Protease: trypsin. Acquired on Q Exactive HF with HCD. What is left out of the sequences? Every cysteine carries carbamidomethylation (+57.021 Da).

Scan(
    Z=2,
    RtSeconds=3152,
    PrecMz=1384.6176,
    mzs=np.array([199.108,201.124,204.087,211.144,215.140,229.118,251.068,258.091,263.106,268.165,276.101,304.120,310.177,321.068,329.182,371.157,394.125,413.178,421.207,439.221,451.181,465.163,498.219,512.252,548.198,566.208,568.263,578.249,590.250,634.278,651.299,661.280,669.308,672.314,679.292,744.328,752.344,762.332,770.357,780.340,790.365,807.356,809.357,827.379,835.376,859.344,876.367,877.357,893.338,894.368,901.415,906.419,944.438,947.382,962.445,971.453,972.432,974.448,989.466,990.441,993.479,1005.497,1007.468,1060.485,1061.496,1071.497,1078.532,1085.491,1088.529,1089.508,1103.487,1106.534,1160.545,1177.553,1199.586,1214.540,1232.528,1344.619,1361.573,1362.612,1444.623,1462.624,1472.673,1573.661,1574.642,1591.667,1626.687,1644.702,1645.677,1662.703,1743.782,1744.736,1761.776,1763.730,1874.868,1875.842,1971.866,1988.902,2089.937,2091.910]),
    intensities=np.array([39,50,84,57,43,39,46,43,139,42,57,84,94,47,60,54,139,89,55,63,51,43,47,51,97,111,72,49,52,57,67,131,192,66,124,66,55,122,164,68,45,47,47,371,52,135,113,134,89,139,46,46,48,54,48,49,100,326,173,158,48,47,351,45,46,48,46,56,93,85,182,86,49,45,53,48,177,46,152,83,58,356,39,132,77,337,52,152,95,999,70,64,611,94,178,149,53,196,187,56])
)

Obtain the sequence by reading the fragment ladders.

The neutral mass calculated from the precursor m/z 1384.6176 and charge 2+ is 2767.221 Da.

From the C-terminus, the y series, with water plus one proton (19.018) as its origin:
y2 310.177: +291.159 = a gap (could be K + Y, in either order)
y3 439.221: +129.044 = E
y4 568.263: +129.042 = E
y5 669.308: +101.045 = T
y6 770.357: +101.049 = T
y7 827.379: +57.022 = G
y8 974.448: +147.069 = F
y9 1103.487: +129.039 = E
y10 1232.528: +129.041 = E
y11 1361.573: +129.045 = E
y12 1462.624: +101.051 = T
y13 1591.667: +129.043 = E
y14 1662.703: +71.036 = A
y15 1761.776: +99.073 = V
y16 1874.868: +113.092 = L/I
y17 1988.902: +114.034 = N
y18 2089.937: +101.035 = T
Intact peptide (MH+) less the final y ion: 678.29 = an unresolved gap

Series: b; read from: N-terminus; start: a proton (1.007):
b ion 451.181: +450.174 = an unresolved gap
b ion 566.208: +115.027 = D
b ion 679.292: +113.084 = L/I
b ion 780.340: +101.048 = T
b ion 1007.468: +227.128 = a gap (could be A + R, or L/I + N, or Q + V, in either order)
b ion 1106.534: +99.066 = V

That gives [450.174]DLTNLVAETEEEFGTTEE[291.159]; these steps do not settle the rest. Read L as L or I.

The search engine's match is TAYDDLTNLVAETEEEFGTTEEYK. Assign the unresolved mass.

450.174 = TAYD (calculated 450.175)
291.159 = YK (calculated 291.158)
Peptide mass: 2767.224 Da (calculated).

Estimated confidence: 0.99
Ions assigned:
1662.70 y14
1761.78 y15
827.38 y7
1462.62 y12
1007.47 b9
1591.67 y13
974.45 y8
1988.90 y17
669.31 y5
2089.94 y18
1103.49 y9
1874.87 y16
1232.53 y10
989.47 b9-18
770.36 y6
990.44 b9-17
1361.57 y11
1644.70 y14-18
394.13 internal YDD
877.36 b8-17
1573.66 y13-18
661.28 b6-18
679.29 b6
762.33 b7-18
876.37 b8-18
566.21 b5
548.20 b5-18
1645.68 y14-17
310.18 y2
1088.53 b10-18
1106.53 b10
1089.51 b10-17
1574.64 y13-17
568.26 y4
780.34 b7
651.30 y5-18
1744.74 y15-17
439.22 y3
329.18 internal LTN
1444.62 y12-18
1085.49 y9-18
421.21 y3-18
752.34 y6-18
1971.87 y17-17
451.18 b4
201.12 internal DL-28
1160.55 b11-17
809.36 y7-18
215.14 internal LT
465.16 internal AYDD
229.12 internal DL